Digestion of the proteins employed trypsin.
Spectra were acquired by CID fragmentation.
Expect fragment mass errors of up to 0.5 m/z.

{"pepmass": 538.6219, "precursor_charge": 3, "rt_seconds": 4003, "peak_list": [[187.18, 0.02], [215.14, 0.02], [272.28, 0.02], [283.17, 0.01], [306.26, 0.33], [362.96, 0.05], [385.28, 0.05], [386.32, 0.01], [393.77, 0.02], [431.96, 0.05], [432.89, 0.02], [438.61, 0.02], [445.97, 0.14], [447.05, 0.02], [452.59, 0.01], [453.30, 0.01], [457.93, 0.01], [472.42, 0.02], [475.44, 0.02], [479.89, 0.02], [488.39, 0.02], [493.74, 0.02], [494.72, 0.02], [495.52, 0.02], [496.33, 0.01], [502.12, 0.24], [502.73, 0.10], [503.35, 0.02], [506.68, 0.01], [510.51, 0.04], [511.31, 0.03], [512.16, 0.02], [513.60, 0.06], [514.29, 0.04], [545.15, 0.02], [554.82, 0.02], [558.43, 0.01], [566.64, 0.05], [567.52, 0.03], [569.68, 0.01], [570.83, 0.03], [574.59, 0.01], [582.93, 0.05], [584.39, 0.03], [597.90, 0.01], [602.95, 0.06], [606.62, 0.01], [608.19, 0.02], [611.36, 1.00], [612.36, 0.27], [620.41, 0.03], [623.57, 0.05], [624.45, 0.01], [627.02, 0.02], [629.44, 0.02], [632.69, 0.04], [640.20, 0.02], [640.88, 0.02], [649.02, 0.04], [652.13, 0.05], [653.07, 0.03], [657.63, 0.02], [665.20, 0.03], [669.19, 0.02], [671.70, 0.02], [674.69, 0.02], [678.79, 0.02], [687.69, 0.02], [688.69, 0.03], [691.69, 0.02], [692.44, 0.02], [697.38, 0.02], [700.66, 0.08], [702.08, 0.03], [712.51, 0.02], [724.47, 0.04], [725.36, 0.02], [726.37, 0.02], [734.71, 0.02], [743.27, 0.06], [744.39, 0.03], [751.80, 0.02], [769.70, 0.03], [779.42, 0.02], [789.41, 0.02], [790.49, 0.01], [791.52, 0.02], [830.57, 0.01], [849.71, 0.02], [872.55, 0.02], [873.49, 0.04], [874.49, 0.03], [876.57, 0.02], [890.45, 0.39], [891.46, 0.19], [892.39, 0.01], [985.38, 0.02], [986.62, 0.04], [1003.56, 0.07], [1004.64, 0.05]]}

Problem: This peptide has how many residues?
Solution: It contains 14 residues.

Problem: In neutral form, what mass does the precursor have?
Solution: 1612.844 Da. Working: subtract the proton mass 1.00728 from the m/z, then multiply by 3.

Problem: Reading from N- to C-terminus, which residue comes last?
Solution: That is arginine (R).

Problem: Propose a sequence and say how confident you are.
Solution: TLAVDENFLPELPR 99%

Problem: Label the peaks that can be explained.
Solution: 611.36 y5 | 890.45 b8 | 306.26 y5²⁺ | 612.36 y5 iso1 | 502.12 b9²⁺ | 891.46 b8 iso1 | 445.97 b8²⁺ | 1003.56 b9 | 1004.64 b9 iso1 | 514.29 y4 | 724.47 y6 | 187.18 a2 | 215.14 b2 | 629.44 b6 | 725.36 y6 iso1